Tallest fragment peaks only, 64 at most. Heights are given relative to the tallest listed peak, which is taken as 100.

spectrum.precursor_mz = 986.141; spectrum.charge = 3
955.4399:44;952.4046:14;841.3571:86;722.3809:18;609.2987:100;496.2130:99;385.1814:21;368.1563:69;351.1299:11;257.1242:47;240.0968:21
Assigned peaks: 240.0968 [b(2)], 257.1242 [internal-QQ], 351.1299 [b(3)-NH3], 368.1563 [b(3)], 385.1814 [internal-QQQ], 496.2130 [b(4)], 609.2987 [b(5)], 722.3809 [b(6)], 841.3571 [y(7)]
Possible identities: {"[Gln->pyro-Glu]-QQQQLLIQQQQQQQQQQPQQNHMS": "fairly confident, 90%"}
Formula: C121H194N42O43S; Calculated monoisotopic mass: 2955.4006 Da; Share of listed intensity explained: 89%; Bond coverage: 6 of 23; Organism: Mus musculus; Neutral mass: 2955.401 Da; Residues the ladder does not order: Q1-Q2, I7-Q17, P18-S24

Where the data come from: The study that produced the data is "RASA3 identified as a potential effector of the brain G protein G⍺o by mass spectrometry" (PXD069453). Origin (species): Mus musculus. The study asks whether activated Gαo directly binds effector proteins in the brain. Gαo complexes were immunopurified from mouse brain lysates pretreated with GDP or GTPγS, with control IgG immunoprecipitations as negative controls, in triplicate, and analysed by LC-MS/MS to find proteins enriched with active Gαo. Conditions of this sample: material: whole brain lysate immunoprecipitate; treatment: control IgG IP; extract: gel plug in-gel tryptic digest. Peptides were produced with trypsin as the protease. Instrument for these spectra: Q Exactive Plus.